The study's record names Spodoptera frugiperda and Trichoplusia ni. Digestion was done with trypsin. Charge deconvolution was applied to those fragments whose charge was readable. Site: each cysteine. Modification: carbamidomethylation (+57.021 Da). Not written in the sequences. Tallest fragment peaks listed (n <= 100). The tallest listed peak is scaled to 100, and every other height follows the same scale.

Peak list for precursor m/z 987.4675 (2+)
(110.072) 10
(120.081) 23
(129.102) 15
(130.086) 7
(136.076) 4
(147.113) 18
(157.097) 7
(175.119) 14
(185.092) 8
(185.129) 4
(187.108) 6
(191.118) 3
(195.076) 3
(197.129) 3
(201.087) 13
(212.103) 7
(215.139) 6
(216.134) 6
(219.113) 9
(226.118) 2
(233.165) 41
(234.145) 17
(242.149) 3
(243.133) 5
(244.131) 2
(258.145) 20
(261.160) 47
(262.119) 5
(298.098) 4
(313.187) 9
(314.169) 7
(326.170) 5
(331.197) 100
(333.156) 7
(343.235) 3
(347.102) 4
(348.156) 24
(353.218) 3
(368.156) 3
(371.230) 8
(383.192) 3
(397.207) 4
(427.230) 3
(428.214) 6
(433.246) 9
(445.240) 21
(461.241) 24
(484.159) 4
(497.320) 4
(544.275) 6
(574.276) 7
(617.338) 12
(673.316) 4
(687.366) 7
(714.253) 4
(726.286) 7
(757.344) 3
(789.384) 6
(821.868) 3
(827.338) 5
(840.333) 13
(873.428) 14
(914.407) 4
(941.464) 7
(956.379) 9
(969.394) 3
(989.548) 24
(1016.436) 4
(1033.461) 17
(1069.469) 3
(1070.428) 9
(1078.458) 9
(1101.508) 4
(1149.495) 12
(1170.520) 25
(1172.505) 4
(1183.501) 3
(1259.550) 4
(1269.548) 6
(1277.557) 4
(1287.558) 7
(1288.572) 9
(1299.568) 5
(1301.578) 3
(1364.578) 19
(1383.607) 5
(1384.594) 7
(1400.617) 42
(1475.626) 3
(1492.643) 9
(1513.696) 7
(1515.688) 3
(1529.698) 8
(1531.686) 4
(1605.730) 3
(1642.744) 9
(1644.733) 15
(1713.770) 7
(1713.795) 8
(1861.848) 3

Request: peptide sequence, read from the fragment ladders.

Charge 2+ and m/z 987.4675 put the neutral mass of the precursor at 1972.920 Da.

The y ions, taken from the C-terminus, build up from water plus a proton (19.018):
y1 147.113: +128.095 = K
y2 234.145: +87.032 = S
y3 331.197: +97.052 = P
y4 445.240: +114.043 = N
y5 574.276: +129.036 = E
y6 687.366: +113.090 = L/I
y 873.428: +186.062 = a gap that fits W, or A + D, or E + G (order open)
y 1033.461: +160.033 = C(+57.02)
y 1170.520: +137.059 = H
y 1299.568: +129.048 = E
y 1400.617: +101.049 = T
y 1513.696: +113.079 = L/I
y 1642.744: +129.048 = E
y 1713.770: +71.026 = A
Subtracting the last y ion from MH+: 260.16 = a gap that fits F + L/I (order open)

b ladder as read from the N-terminus, with a proton (1.007) as the base:
b2 261.160: +260.153 = a gap that fits F + L/I (order open)
b4 461.241: +200.081 = a gap that fits A + E (order open)
b 941.464: +480.223 = a stretch of undetermined residues
b 1101.508: +160.044 = C(+57.02)
b 1287.558: +186.050 = a gap that fits A + D, or E + G (order open)
b 1529.698: +242.140 = a gap that fits E + L/I, or K + N (order open)

Partial sequence: <gap 260.153>AELTEHC<gap 186.050>LENPSK. Leu and Ile weigh the same, so both are written L.

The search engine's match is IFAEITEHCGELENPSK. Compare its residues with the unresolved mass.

IF accounts for the 260.153 gap (calc. 260.152).
GE accounts for the 186.050 gap (calc. 186.064).
Total: 1972.920 Da calculated, 1972.920 Da from the precursor.

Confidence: 99%
Ion assignments: [(110.072, "H immonium"), (120.081, "F immonium"), (129.102, "y1-H2O"), (130.086, "y1-NH3"), (147.113, "y1"), (157.097, "int PS-CO"), (185.092, "int PS"), (191.118, "int FA-CO"), (197.129, "int IT-H2O"), (201.087, "int AE"), (212.103, "int NP"), (215.139, "int IT"), (216.134, "y2-H2O"), (219.113, "int FA"), (233.165, "a2"), (234.145, "y2"), (243.133, "int EI"), (261.160, "b2"), (298.098, "int HC"), (313.187, "y3-H2O"), (314.169, "y3-NH3"), (331.197, "y3"), (347.102, "int CGE"), (348.156, "int FAE"), (368.156, "int TEH"), (427.230, "y4-H2O"), (428.214, "y4-NH3"), (433.246, "a4"), (445.240, "y4"), (461.241, "b4"), (484.159, "int EHCG"), (574.276, "y5"), (687.366, "y6"), (757.344, "y13²⁺"), (821.868, "y14²⁺"), (873.428, "y8"), (914.407, "b16²⁺"), (941.464, "b8"), (1016.436, "y9-NH3"), (1033.461, "y9"), (1101.508, "b9"), (1170.520, "y10"), (1269.548, "b11-H2O"), (1287.558, "b11"), (1288.572, "b11 13C"), (1299.568, "y11"), (1383.607, "y12-NH3"), (1400.617, "y12"), (1513.696, "y13"), (1529.698, "b13"), (1642.744, "y14"), (1713.770, "y15")]